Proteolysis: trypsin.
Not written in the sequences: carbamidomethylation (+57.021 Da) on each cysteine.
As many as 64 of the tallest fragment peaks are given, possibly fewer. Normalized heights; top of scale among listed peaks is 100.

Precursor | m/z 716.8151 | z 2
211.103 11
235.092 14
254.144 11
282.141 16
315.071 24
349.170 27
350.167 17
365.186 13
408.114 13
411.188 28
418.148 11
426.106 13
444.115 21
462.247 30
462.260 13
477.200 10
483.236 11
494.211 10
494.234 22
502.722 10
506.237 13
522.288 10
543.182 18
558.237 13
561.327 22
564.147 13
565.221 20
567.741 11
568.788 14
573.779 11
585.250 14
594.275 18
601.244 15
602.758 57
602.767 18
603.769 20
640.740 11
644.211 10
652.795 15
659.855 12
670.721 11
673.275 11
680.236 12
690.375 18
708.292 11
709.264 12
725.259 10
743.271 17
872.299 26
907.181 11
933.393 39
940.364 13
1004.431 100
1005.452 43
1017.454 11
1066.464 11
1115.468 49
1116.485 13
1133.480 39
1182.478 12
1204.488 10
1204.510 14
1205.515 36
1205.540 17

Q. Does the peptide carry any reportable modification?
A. Yes. On the peptide: phosphorylation on Y6.

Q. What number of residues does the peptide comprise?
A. Residue count: 12.

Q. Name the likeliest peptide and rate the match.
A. EVAEAY(+79.97)EVLSDK
P(correct): 99%

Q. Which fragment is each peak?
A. 349.170: y3 | 462.260: y4 | 561.327: y5 | 690.375: y6 | 933.393: y7 | 1004.431: y8 | 502.722: y8++ | 1133.480: y9 | 1204.510: y10 | 602.758: y10++ | 743.271: b6 | 872.299: b7 | 494.211: y8-NH3++ | 1115.468: y9-H2O | 558.237: y9-H2O++ | 282.141: b3-H2O | 411.188: b4-H2O | 725.259: b6-H2O | 1066.464: b9-H2O | 708.292: parent-NH3++ | 426.106: internal EAY(+79.97)-H2O | 444.115: internal EAY(+79.97) | 543.182: internal AY(+79.97)EV